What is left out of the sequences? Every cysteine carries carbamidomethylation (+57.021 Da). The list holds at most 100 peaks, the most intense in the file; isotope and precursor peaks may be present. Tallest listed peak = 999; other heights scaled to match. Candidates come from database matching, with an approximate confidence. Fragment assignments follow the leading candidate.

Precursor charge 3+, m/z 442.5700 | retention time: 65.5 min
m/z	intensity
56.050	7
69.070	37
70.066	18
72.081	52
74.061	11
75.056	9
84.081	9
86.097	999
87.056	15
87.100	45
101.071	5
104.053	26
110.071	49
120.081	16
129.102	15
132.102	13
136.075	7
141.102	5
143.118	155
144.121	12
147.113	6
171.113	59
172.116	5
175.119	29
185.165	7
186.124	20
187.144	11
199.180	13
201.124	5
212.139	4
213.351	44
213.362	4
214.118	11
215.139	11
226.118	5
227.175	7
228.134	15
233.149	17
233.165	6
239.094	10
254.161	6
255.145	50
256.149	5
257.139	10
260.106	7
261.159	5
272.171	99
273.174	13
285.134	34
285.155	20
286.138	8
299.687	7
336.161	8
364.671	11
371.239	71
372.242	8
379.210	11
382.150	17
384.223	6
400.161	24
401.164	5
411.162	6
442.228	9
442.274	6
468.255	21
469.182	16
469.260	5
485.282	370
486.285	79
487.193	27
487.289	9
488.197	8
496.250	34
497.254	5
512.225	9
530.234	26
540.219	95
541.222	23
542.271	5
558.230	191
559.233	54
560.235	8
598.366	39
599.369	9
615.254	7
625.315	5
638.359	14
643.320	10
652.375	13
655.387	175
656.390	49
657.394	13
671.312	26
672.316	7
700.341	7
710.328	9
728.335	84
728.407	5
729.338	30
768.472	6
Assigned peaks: 175.119: y1 +R; 272.171: y2 +P; 371.239: y3 +V; 186.124: y3^2; 485.282: y4 +N; 598.366: y5 +I; 299.687: y5^2; 655.387: y6 +G; 768.472: y7 +I; 285.134: b2 +HF; 400.161: b3 +D; 487.193: b4 +S; 558.230: b5 +A; 671.312: b6 +I; 336.161: b6^2; 728.335: b7 +G; 364.671: b7^2; 254.161: y2-H2O; 255.145: y2-NH3; 468.255: y4-NH3; 638.359: y6-NH3; 382.150: b3-H2O; 469.182: b4-H2O; 540.219: b5-H2O; 710.328: b7-H2O; 257.139: a2; 530.234: a5; 643.320: a6; 700.341: a7; 143.118: internal IG-CO; 171.113: internal IG; 214.118: internal NV; 228.134: internal IN; 285.155: internal GIN; 384.223: internal GINV; 70.066: P immonium; 72.081: V immonium; 86.097: L/I immonium; 87.056: N immonium; 110.071: H immonium; 120.081: F immonium; 87.100: L/I immonium M+1; 144.121: internal IG-CO M+1; 172.116: internal IG M+1; 256.149: y2-NH3 M+1; 273.174: y2 M+1; 286.138: b2 M+1; 372.242: y3 M+1; 401.164: b3 M+1; 469.260: y4-NH3 M+1; 486.285: y4 M+1; 487.289: y4 M+2; 488.197: b4 M+1; 541.222: b5-H2O M+1; 559.233: b5 M+1; 560.235: b5 M+2; 599.369: y5 M+1; 656.390: y6 M+1; 657.394: y6 M+2; 672.316: b6 M+1; 729.338: b7 M+1
Peptide call: HFDSAIGINVPR, 99%
Mods: none; Chemical formula: C59H92N18O17; Precursor error: -0.5 ppm; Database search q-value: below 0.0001; Source protein: UTP--glucose-1-phosphate uridylyltransferase (CNAG_02748, J9VMZ2); Protein positions: 373-384; Taxon: Cryptococcus neoformans; Measured neutral mass: 1324.688 Da; Residues whose order the peaks leave open: H1-F2

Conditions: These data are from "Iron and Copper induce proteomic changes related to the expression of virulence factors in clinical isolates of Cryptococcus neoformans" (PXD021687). The sample derives from Cryptococcus neoformans VNI. The digesting enzyme was trypsin. MS/MS acquired on Q Exactive HF.